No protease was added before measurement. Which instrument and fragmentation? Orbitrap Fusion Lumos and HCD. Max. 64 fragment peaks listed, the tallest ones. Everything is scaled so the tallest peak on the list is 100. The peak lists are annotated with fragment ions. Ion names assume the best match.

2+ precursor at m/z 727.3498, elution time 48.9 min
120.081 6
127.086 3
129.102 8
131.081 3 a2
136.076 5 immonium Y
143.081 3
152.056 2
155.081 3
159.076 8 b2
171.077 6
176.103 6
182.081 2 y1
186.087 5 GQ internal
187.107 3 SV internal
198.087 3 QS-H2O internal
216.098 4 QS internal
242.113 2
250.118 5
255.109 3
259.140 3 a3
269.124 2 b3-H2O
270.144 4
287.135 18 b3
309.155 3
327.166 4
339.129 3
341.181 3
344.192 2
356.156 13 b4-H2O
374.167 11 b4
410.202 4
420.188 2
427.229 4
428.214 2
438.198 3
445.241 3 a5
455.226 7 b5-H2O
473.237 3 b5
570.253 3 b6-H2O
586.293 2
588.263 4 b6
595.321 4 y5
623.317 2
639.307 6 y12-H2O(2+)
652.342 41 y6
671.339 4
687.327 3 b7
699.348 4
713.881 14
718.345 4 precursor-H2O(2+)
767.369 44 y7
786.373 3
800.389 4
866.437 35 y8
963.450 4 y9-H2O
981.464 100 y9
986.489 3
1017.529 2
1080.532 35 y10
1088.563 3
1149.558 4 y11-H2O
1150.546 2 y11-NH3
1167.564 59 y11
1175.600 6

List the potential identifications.
TGQSVDVDGGRSLY (0.99)

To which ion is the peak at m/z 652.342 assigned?
That's y6 at m/z 652.342, in other words the last 6 residues (GGRSLY), charge 1+.